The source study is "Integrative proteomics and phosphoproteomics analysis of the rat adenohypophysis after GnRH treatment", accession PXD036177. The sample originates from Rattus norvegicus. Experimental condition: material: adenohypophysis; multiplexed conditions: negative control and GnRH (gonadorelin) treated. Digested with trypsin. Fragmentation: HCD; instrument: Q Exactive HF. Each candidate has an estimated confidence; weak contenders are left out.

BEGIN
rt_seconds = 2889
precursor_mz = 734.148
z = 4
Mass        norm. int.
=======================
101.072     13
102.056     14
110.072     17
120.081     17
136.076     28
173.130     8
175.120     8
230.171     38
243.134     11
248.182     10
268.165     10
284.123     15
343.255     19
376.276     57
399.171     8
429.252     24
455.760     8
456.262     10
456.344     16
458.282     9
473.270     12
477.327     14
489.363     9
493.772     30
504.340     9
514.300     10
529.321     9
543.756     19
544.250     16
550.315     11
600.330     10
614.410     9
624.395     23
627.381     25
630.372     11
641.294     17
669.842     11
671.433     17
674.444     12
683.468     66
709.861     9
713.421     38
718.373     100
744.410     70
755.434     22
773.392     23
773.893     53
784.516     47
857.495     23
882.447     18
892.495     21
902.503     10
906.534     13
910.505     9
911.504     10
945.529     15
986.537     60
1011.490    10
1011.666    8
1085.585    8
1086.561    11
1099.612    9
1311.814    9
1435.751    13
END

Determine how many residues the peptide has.
22 residues in total.

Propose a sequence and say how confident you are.
  [TMT6plex]-LN[Deamidated]ATNIELATVQPGQNFHMFTK[TMT6plex]	very strong

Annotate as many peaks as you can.
mz,ion
376.276,y1+
477.327,y2+
624.395,y3+
755.434,y4+
892.495,y5+
669.842,y9++
1435.751,y10+
718.373,y10++
343.255,b1+
458.282,b2+
529.321,b3+
630.372,b4+
744.410,b5+
857.495,b6+
986.537,b7+
1099.612,b8+
709.861,y10-NH3++
773.392,y11-H2O++
773.893,y11-NH3++
243.134,internal-IE
544.250,internal-PGQNF
101.072,imm(Q)
102.056,imm(E)
110.072,imm(H)
120.081,imm(F)
230.171,cleaved tag

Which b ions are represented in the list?
b1, b2, b3, b4, b5, b6, b7 and b8.